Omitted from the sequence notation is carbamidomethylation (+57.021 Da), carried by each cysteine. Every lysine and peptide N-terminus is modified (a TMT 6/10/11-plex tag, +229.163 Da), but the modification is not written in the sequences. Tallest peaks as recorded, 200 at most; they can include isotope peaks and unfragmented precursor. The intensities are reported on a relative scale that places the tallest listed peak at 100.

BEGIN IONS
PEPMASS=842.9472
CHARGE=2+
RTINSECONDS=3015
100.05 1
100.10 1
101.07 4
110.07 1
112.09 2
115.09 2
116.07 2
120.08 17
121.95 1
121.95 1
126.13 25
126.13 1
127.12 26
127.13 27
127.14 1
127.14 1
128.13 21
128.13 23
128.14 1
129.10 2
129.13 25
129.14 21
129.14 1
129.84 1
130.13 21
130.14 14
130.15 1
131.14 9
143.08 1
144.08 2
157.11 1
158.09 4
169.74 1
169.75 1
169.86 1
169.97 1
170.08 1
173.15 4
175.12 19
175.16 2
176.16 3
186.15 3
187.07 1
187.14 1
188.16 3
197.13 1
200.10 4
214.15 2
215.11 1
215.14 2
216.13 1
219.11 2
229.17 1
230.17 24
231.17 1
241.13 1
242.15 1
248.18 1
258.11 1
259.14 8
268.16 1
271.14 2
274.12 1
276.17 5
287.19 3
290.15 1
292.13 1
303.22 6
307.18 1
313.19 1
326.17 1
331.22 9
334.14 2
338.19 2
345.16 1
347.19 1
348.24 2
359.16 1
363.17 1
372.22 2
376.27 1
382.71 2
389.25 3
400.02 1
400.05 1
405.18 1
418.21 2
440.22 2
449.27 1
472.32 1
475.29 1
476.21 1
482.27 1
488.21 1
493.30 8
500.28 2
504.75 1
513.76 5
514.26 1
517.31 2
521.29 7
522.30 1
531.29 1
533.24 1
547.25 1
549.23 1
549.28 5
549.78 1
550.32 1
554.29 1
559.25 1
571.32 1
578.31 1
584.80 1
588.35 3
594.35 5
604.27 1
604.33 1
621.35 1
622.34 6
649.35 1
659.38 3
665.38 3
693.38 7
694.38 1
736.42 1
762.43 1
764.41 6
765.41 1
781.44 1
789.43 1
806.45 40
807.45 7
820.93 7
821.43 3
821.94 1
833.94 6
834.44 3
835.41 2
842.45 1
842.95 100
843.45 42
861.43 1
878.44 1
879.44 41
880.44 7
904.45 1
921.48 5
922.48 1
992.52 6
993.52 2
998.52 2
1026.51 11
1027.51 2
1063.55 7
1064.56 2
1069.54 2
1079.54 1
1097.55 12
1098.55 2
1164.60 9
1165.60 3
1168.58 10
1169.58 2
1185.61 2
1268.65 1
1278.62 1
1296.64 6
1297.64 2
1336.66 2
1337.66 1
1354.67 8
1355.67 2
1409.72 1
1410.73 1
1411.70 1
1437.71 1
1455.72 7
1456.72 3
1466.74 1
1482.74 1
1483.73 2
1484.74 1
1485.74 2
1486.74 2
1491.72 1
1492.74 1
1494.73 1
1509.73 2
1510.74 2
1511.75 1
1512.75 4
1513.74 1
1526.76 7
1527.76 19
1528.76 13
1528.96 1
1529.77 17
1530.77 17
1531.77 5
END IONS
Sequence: TW[Trp->Kynurenin]TAADFAAQITR
Confidence: 0.90
Not ruled out: -
Modifications: oxidation to kynurenine on W2
Precursor error: +0.9 ppm
Bond coverage: 12 of 12
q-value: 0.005
Observed mass: 1683.880 Da
Residues the ladder does not order: none
Annotated peaks:
- imm. Q, 101.07
- imm. R-NH3, 112.09
- int. AA-CO, 115.09
- imm. F, 120.08
- tag reporter, 126.13
- tag reporter, 126.13
- tag reporter, 127.12
- tag reporter, 127.13
- tag reporter, 127.14
- tag reporter, 127.14
- tag reporter, 128.13
- tag reporter, 128.13
- tag reporter, 128.14
- tag reporter, 129.13
- tag reporter, 129.14
- tag reporter, 129.14
- tag reporter, 130.13
- tag reporter, 130.14
- tag reporter, 130.15
- tag reporter, 131.14
- int. AA, 143.08
- y_1-H2O, 157.11
- y_1-NH3, 158.09
- y_1, 175.12
- int. AD, 187.07
- int. IT-CO, 187.14
- int. IT-H2O, 197.13
- int. AQ, 200.10
- int. QI-CO, 214.15
- int. IT, 215.14
- int. FA, 219.11
- tag ion, 230.17
- tag ion M+1, 231.17
- int. QI, 242.15
- int. AAD, 258.11
- y_2-NH3, 259.14
- int. AAQ, 271.14
- int. W[Trp->Kynurenin]T-H2O, 274.12
- y_2, 276.17
- int. FAA, 290.15
- int. W[Trp->Kynurenin]T, 292.13
- a_1, 303.22
- int. AQI, 313.19
- b_1, 331.22
- int. ADF, 334.14
- int. W[Trp->Kynurenin]TA-H2O, 345.16
- int. TAAD, 359.16
- int. W[Trp->Kynurenin]TA, 363.17
- y_3-NH3, 372.22
- y_3, 389.25
- int. AADF, 405.18
- int. FAAQ, 418.21
- a_2, 493.30
- y_4-NH3, 500.28
- y_4, 517.31
- b_2, 521.29
- b_2 M+1, 522.30
- y_5-NH3, 571.32
- y_5, 588.35
- a_3, 594.35
- b_3-H2O, 604.33
- b_3, 622.34
- y_6, 659.38
- a_4, 665.38
- b_4, 693.38
- b_4 M+1, 694.38
- a_5, 736.42
- b_5, 764.41
- b_5 M+1, 765.41
- y_7-NH3, 789.43
- y_7, 806.45
- y_7 M+1, 807.45
- parent-H2O++, 833.94
- parent-H2O++ M+1, 834.44
- parent++, 842.95
- parent++ M+1, 843.45
- b_6-H2O, 861.43
- b_6, 879.44
- b_6 M+1, 880.44
- y_8-NH3, 904.45
- y_8, 921.48
- y_8 M+1, 922.48
- y_9, 992.52
- y_9 M+1, 993.52
- a_7, 998.52
- b_7, 1026.51
- b_7 M+1, 1027.51
- y_10, 1063.55
- y_10 M+1, 1064.56
- b_8-H2O, 1079.54
- b_8, 1097.55
- b_8 M+1, 1098.55
- y_11, 1164.60
- y_11 M+1, 1165.60
- b_9, 1168.58
- b_9 M+1, 1169.58
- a_10, 1268.65
- b_10-H2O, 1278.62
- b_10, 1296.64
- b_10 M+1, 1297.64
- y_12-H2O, 1336.66
- y_12-H2O M+1, 1337.66
- y_12, 1354.67
- y_12 M+1, 1355.67
- b_11, 1409.72
- b_11 M+1, 1410.73

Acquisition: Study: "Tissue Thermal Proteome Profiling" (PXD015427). The sample analysed here came from Rattus norvegicus. Proteolytic enzyme: trypsin. MS instrument: Q Exactive | fragmentation: HCD.